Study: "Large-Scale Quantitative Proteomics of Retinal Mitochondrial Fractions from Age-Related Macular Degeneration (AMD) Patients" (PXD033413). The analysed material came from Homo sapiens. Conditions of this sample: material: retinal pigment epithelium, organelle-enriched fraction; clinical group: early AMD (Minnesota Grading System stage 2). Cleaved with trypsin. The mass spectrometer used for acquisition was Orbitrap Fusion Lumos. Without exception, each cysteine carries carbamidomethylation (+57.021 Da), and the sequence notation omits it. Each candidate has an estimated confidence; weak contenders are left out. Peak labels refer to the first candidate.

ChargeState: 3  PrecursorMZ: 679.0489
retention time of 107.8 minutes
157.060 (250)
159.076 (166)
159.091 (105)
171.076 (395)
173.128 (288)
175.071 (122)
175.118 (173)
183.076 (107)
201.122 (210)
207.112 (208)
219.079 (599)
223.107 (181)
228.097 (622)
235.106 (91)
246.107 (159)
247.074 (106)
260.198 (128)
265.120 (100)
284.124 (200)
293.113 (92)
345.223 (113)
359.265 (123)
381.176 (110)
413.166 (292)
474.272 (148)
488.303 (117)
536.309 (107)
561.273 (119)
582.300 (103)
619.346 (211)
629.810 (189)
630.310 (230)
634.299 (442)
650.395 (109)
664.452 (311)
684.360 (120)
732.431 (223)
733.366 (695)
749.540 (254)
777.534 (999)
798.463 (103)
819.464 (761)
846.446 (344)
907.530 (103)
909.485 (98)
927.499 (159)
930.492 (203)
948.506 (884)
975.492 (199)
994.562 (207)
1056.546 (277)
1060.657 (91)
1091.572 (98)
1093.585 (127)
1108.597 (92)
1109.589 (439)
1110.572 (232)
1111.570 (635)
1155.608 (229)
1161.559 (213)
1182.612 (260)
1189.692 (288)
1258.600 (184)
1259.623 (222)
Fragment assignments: {"y1 +R": 175.118, "y3 +GL": 345.223, "y4 +E": 474.272, "y5 +C": 634.299, "y6 +V": 733.366, "y7 +I": 846.446, "y8 +E": 975.492, "y10 +GE": 1161.559, "y11 +P": 1258.600, "y11(2+)": 629.810, "b6": 664.452, "b7 +L": 777.534, "b10 +PGE": 1060.657, "b11 +E": 1189.692, "a7": 749.540, "int(PGE)": 284.124, "int(PGEE)": 413.166, "y11(2+) iso1": 630.310}
Possible sequences:
1) ILRPALLPGEEIVCEGLR, probability 99%
Molecular formula: C90H155N25O26S
Calculated mass: 2034.1296 Da
Precursor mass error: -2.3 ppm
Bond coverage: 10 of 17
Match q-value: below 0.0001
Source protein: Myotubularin-related protein 13 (SBF2, Q86WG5)
Residues: 873-890
Taxon: Homo sapiens
Observed mass: 2034.125 Da
Order taken from the database: I1-L6, G9-E10, G16-L17
Probably mixed in: SSAYESLMEIVK (2+), giving b2 175.071, b3 246.107, y3 359.265, y5 619.346, y6 732.431, y7 819.464, y8 948.506, y9 1111.570, y10 1182.612